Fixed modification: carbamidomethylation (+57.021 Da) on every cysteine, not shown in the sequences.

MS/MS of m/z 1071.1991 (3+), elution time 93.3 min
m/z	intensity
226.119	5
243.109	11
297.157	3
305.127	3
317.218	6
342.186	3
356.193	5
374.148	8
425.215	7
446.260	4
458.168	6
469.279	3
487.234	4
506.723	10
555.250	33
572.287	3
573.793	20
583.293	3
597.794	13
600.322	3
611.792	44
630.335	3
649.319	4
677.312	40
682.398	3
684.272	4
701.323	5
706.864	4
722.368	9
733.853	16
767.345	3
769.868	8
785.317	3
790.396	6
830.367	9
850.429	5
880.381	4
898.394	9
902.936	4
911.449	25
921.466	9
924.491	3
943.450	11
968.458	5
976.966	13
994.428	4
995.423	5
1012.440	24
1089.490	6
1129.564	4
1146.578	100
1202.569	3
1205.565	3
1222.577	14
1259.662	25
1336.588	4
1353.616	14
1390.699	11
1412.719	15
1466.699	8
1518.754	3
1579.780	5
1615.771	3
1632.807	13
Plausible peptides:
  PMDNPETINPLMLINQMLPQAQFEEIGK | 35%
  MPDNPETINPLMLINQMLPQAQFEEIGK | 35%
Measured neutral mass: 3210.575 Da
Matched peaks (best match): 226.119 is internal-PQ, 243.109 is internal-NQ, 297.157 is internal-PQA, 317.218 is y3+, 342.186 is internal-PLM, 356.193 is internal-INQ, 374.148 is internal-NQM, 425.215 is internal-PQAQ, 446.260 is y4+, 458.168 is b4+, 469.279 is internal-LINQ, 487.234 is internal-INQM, 573.793 is y10++, 630.335 is y11++, 682.398 is internal-PLMLIN, 701.323 is internal-PQAQFE, 722.368 is y6+, 785.317 is b7+, 850.429 is y7+, 880.381 is b8-H2O+, 898.394 is b8+, 921.466 is y8+, 994.428 is b9-H2O+, 1012.440 is b9+, 1146.578 is y10+, 1222.577 is b11+, 1259.662 is y11+, 1336.588 is b12-NH3+, 1353.616 is b12+, 1390.699 is y12+, 1466.699 is b13+, 1518.754 is y13+, 1579.780 is b14+, 1615.771 is y14-NH3+, 1632.807 is y14+

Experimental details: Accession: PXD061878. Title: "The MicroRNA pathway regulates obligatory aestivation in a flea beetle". The material is from Psylliodes chrysocephalus. Recorded for this sample: material: whole body, adult females (pool of 4). The digestion used trypsin. The peptide ions were fragmented by HCD; the mass spectrometer was Q Exactive.